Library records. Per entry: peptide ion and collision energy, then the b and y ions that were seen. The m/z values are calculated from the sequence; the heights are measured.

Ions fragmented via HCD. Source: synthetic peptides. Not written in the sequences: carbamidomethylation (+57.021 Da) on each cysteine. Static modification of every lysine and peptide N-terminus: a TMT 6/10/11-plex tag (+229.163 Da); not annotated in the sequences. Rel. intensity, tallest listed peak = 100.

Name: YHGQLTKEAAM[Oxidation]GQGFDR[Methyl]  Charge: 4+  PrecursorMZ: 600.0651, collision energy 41
189.135	60	y1
226.119	3	y3 2+
265.650	48	b2 2+
294.161	19	b3 2+
304.162	12	y2
358.190	100	b4 2+
393.234	48	b1
414.732	16	b5 2+
429.592	21	b7 3+
451.230	8	y3
465.256	4	b6 2+
472.606	34	b8 3+
496.285	13	b9 3+
508.251	55	y4
519.964	4	b10 3+
530.292	36	b2
587.314	40	b3
636.310	9	y5
643.885	7	b7 2+
693.331	38	y6
708.406	16	b8 2+
715.372	23	b4
734.874	2	y11 2+
743.925	13	b9 2+
779.443	8	b10 2+
785.398	2	y12 2+
828.457	4	b5
840.367	3	y7
841.940	2	y13 2+
911.404	1	y8
929.504	2	b6

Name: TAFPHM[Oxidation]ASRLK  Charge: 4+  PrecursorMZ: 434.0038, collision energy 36
323.234	2	y3 2+
331.218	15	b1
363.213	3	y7 3+
366.750	4	y4 2+
376.276	17	y1
392.221	8	b5 2+
395.564	2	y8 3+
402.255	89	b2
468.266	2	y10 3+
475.786	10	y6 2+
489.360	11	y2
544.316	7	y7 2+
549.323	100	b3
592.842	4	y8 2+
646.376	4	b4
666.376	2	y9 2+
803.530	2	y5

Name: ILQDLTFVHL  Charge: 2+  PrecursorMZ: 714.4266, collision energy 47
269.161	67	y2
343.254	73	b1
368.229	2	y3
456.338	43	b2
584.397	22	b3
699.424	100	b4
812.508	23	b5
913.556	15	b6
1060.624	2	b7

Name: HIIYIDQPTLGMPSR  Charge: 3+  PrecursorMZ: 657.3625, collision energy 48
175.119	19	y1
240.660	2	b2 2+
262.151	1	y2
297.202	3	b3 2+
359.204	15	y3
367.229	100	b1
378.734	2	b4 2+
480.313	82	b2
490.244	4	y4
547.266	19	y5
593.397	43	b3
660.350	9	y6
756.461	15	b4
761.397	7	y7
858.450	15	y8
984.572	3	b6
986.509	2	y9

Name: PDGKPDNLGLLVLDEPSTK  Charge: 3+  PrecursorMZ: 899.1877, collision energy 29
331.208	6	y4 2+
376.276	45	y1
428.768	6	b4 2+
442.250	26	b2
477.323	6	y2
534.808	68	b6 2+
564.355	6	y3
591.830	10	b7 2+
648.372	16	b8 2+
661.408	84	y4
676.882	29	b9 2+
733.424	68	b10 2+
789.966	100	b11 2+
790.451	97	y5
839.501	77	b12 2+
856.529	10	b4
896.043	29	b13 2+
905.478	45	y6
953.556	42	b14 2+
1018.077	39	b15 2+
1018.562	71	y7
1117.630	32	y8
1127.657	16	y17 2+
1230.714	10	y9